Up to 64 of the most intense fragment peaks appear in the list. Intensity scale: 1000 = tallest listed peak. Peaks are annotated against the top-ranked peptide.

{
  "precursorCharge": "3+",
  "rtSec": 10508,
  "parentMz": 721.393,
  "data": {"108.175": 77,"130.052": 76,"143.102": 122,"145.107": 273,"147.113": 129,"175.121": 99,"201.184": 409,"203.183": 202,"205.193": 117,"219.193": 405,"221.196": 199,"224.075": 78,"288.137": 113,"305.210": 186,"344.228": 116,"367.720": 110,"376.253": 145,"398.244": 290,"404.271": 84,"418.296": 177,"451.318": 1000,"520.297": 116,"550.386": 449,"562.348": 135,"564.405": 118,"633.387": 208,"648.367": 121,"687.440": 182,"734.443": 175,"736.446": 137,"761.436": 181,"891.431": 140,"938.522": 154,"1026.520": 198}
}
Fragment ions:
- y(1) +K(+304.21), 451.318
- y(2) +V, 550.386
- y(4) +GE, 736.446
- b(3) +(+304.21)-GTV, 562.348
- b(4) +A, 633.387
- b(7) +TGF, 938.522
- tag ion, 305.210
Putative peptide: (+304.21)-GTVATGFTANSDGEVK(+304.21) (confidence 90%)
Mods: an iTRAQ 8-plex tag on the N-terminus and an iTRAQ 8-plex tag on K16
Molecular formula: C79[13C]14H152N24[15N]2O32
Monoisotopic mass: 2161.1476 Da
Explained intensity: 34%
Backbone bonds with an ion: 6 of 15
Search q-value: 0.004
Measured neutral mass: 2161.157 Da

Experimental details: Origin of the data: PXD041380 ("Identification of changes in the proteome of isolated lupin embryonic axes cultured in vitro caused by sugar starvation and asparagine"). The study covers Lupinus albus and Lupinus mutabilis. Sample conditions: material: embryonic axes; time: 96 h in vitro culture; medium: Heller medium. The digest was prepared with trypsin. What were the spectra measured on? Q Exactive.